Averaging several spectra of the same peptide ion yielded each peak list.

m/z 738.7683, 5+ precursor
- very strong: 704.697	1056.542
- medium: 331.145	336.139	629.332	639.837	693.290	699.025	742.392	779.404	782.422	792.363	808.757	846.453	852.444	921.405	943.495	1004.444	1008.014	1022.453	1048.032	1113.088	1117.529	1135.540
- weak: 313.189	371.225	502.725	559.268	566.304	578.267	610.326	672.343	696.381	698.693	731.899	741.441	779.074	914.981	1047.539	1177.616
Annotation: 741.441 (y6) | 371.225 (y6++) | 566.304 (y10++) | 639.837 (y11++) | 696.381 (y12++) | 731.899 (y13++) | 782.422 (y14++) | 846.453 (y15++) | 914.981 (y16++) | 610.326 (y16+++) | 943.495 (y17++) | 629.332 (y17+++) | 1008.014 (y18++) | 672.343 (y18+++) | 1056.542 (y19++) | 704.697 (y19+++) | 1113.088 (y20++) | 742.392 (y20+++) | 808.757 (y22+++) | 852.444 (y23+++) | 336.139 (b3) | 578.267 (b5) | 693.290 (b6) | 792.363 (b7) | 921.405 (b8) | 1022.453 (b9) | 1135.540 (b10) | 1047.539 (y19-H2O++) | 1048.032 (y19-NH3++) | 1004.444 (b9-H2O) | 1117.529 (b10-H2O) | 313.189 (AQI internal) | 331.145 (MAQ internal)
Putative IDs:
* MGFIEDVETIMAQIPEGHQTALFSATMPEAIRR (confidence 99%)
Mods: none
Formula: C161H257N43O50S3
Explained intensity: 92%
Bonds covered: 20 of 32
Source protein: ATP-dependent RNA helicase DeaD (deaD, P0A9P6)
Species: Escherichia coli
Order taken from the database: M1-F3, I4-E5, A12-Q13, S24-M27, P28-R33

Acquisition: The sample analysed here came from Escherichia coli. The experiment used HCD for fragmentation.